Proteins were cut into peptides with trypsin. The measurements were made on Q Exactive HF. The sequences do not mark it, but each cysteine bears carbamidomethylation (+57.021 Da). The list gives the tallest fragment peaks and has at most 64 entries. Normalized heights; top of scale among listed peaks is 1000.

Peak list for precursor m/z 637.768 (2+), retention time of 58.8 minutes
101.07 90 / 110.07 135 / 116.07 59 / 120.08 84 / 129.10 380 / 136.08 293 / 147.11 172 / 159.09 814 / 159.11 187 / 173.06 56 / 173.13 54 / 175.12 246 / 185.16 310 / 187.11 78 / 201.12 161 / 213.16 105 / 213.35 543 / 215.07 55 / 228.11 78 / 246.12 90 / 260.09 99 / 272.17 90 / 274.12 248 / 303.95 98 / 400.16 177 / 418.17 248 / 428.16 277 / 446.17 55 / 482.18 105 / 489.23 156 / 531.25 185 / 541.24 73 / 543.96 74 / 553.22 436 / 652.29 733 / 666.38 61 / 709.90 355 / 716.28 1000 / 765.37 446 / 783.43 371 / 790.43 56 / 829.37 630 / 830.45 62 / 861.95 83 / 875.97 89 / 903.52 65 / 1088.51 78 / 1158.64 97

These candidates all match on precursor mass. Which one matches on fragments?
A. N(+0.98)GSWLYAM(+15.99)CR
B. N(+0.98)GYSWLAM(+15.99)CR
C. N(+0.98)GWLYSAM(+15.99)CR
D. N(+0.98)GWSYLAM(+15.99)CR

N(+0.98)GSWLYAM(+15.99)CR, listed as A. Compare the matched b and y ions: 8 for A, 4 for B, 4 for C and 6 for D.

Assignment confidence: 0.99
Assignments: immonium Y at 136.08, immonium W at 159.09, b2 at 173.06, y1 at 175.12, b3 at 260.09, a4 at 418.17, b4-H2O at 428.16, b4 at 446.17, y3 at 482.18, y4-CH4SO at 489.23, b5-H2O at 541.24, y4 at 553.22, y5-CH4SO at 652.29, y5 at 716.28, y6-CH4SO at 765.37, y6 at 829.37